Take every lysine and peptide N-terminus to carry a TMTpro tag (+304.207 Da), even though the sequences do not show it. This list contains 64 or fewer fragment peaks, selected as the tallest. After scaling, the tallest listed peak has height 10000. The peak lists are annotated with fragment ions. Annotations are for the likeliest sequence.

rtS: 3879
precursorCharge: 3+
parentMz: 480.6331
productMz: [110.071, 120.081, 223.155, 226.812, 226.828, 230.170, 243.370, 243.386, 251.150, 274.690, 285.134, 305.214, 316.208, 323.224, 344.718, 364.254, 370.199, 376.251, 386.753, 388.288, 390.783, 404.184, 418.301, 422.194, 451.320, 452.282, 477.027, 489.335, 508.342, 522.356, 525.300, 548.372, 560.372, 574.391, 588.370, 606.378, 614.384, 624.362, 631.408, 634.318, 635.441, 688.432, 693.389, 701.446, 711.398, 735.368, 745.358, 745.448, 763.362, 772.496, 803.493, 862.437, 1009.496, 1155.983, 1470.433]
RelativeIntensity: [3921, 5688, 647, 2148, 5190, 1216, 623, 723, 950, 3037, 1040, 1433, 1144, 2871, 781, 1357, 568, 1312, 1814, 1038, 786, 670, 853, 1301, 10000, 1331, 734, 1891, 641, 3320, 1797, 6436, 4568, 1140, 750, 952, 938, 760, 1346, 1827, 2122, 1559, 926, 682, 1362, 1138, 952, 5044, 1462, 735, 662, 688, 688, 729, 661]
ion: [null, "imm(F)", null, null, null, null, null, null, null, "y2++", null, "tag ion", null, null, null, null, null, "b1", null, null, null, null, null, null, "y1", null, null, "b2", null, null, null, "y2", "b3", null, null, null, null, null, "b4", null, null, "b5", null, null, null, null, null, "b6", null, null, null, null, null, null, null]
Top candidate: ALAAGGFPK
Probability correct: 99%
Modifications: only the fixed ones
Molecular formula: C55[13C]14H112N12[15N]4O16
Monoisotopic mass: 1438.8793 Da
Explained intensity: 43%
Bonds covered: 8 of 8
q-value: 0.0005
Protein: Adenine DNA glycosylase (mutY, Q6MHU9)
Protein positions: 104-112
Protein's organism: Bdellovibrio bacteriovorus
Precursor neutral mass: 1438.877 Da

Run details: The sample was sourced from Bdellovibrio bacteriovorus HD100. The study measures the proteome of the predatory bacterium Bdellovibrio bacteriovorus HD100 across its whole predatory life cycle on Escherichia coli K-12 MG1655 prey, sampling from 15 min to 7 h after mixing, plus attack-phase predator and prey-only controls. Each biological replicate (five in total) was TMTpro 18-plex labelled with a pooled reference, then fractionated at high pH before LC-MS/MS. The sample: strain: HD100 and K-12 MG1655; material: cell pellet; genotype: wild type; medium: Ca/HEPES buffer. Digestion: trypsin. MS instrument: Orbitrap Fusion Lumos.